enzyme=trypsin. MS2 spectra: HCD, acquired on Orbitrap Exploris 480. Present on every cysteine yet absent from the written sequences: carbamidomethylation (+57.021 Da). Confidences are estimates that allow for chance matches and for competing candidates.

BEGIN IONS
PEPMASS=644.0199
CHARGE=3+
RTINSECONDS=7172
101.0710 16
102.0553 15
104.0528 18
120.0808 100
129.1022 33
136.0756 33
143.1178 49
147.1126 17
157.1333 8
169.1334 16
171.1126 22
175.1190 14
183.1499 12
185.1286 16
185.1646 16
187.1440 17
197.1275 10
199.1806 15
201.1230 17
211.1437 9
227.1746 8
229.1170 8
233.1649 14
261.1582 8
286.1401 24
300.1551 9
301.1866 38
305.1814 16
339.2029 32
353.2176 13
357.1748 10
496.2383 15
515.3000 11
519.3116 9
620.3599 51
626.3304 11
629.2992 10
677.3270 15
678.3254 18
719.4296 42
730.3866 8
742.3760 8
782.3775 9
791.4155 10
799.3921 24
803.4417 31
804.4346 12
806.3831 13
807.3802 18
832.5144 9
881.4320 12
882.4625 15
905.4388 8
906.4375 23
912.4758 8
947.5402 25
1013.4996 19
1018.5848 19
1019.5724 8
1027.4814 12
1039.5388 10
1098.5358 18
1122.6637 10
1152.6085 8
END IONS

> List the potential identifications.
IAGDINSAGLADLVTTISAK
Certainty: near certain, 99%

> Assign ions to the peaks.
129.10 is y1-H2O; 147.11 is y1; 157.13 is a2; 185.13 is b2; 201.12 is y2-NH3; 300.16 is internal LAD; 305.18 is y3; 357.17 is b4; 519.31 is y5; 620.36 is y6; 719.43 is y7; 742.38 is b8; 799.39 is b9; 832.51 is y8; 912.48 is b10; 947.54 is y9; 1018.58 is y10; 1098.54 is b12
Looks chimeric with: AVDVKPGNTMPLQFIPVGSIIHNVEMKPGK [z=5] - 171.11 is b2; 286.14 is b3; 301.19 is y3; 882.46 is b9; 1039.54 is y9